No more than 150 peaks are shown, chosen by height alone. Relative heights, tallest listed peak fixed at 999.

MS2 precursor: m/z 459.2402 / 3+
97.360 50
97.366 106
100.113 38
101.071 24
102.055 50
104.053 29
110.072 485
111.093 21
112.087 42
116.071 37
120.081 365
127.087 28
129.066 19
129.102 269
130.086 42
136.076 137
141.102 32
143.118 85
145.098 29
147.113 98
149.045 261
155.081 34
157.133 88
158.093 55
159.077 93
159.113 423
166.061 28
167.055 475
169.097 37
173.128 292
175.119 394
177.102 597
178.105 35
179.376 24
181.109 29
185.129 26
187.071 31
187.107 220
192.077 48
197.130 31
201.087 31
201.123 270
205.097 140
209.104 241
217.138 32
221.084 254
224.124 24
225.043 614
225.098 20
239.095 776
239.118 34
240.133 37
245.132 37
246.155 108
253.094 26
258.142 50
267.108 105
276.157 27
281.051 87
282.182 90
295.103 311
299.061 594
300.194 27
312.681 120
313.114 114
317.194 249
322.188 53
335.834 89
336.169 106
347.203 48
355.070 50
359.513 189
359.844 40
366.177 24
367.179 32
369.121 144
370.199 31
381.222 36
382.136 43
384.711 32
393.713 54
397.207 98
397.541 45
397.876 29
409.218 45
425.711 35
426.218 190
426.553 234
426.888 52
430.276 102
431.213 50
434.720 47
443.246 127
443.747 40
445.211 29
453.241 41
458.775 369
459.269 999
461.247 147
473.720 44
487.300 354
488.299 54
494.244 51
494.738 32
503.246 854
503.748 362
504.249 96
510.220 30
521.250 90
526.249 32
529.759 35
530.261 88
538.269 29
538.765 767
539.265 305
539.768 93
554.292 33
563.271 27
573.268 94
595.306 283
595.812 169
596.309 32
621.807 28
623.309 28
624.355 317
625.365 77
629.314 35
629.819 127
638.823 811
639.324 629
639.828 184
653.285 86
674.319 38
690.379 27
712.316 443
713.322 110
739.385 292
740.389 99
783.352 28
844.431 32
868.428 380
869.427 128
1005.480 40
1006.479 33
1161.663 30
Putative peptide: VSLAHEDHGIAAR
Estimated confidence: 99%
Formula: C58H94N20O19 | Calculated monoisotopic mass: 1374.7004 Da | Error: -1.2 ppm | Explained intensity: 54% | From protein: histidine kinase (Pden_1783, A1B2Y6) | Measured neutral mass: 1374.699 Da | Order taken from the database: none
Fragment assignments:
* 102.055 = immonium E
* 110.072 = immonium H
* 112.087 = immonium R-NH3
* 157.133 = internal LA-CO
* 158.093 = y1-NH3
* 159.113 = a2
* 169.097 = b2-H2O
* 173.128 = internal SL-CO
* 175.119 = y1
* 181.109 = internal AH-CO
* 185.129 = internal LA
* 187.107 = b2
* 201.123 = internal SL
* 209.104 = internal AH
* 225.098 = internal DH-CO
* 246.155 = y2
* 253.094 = internal DH
* 267.108 = internal HE
* 282.182 = b3-H2O
* 300.194 = b3
* 312.681 = y6++
* 317.194 = y3
* 322.188 = internal LAH
* 359.513 = y10+++
* 359.844 = y10+++ 13C
* 370.199 = y7++
* 382.136 = internal HED
* 397.207 = y11+++
* 397.541 = y11+++ 13C
* 397.876 = y11+++ 13C2
* 409.218 = internal SLAH
* 425.711 = y8-H2O++
* 426.218 = y12+++
* 426.553 = y12+++ 13C
* 426.888 = y12+++ 13C2
* 430.276 = y4
* 434.720 = y8++
* 445.211 = b8++
* 453.241 = parent-H2O+++
* 473.720 = b9++
* 487.300 = y5
* 488.299 = y5 13C
* 494.244 = y9-H2O++
* 494.738 = y9-NH3++
* 503.246 = y9++
* 503.748 = y9++ 13C
* 504.249 = y9++ 13C2
* 521.250 = b10-H2O++
* 529.759 = y10-H2O++
* 530.261 = b10++
* 538.765 = y10++
* 539.265 = y10++ 13C
* 539.768 = y10++ 13C2
* 595.306 = y11++
* 595.812 = y11++ 13C
* 596.309 = y11++ 13C2
* 624.355 = y6
* 625.365 = y6 13C
* 629.819 = y12-H2O++
* 638.823 = y12++
* 639.324 = y12++ 13C
* 639.828 = y12++ 13C2
* 739.385 = y7
* 740.389 = y7 13C
* 868.428 = y8
* 869.427 = y8 13C
* 1005.480 = y9
* 1006.479 = y9 13C

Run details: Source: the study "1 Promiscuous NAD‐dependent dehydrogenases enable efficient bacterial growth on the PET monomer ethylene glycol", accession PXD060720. organism=Paracoccus denitrificans SD1. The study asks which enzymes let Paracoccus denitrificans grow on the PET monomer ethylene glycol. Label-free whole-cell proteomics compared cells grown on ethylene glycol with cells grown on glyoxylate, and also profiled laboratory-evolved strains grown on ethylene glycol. The sample: material: cells. Proteins were cut into peptides with trypsin. The fragmentation method was HCD, and the measurements were made on Orbitrap Exploris 480.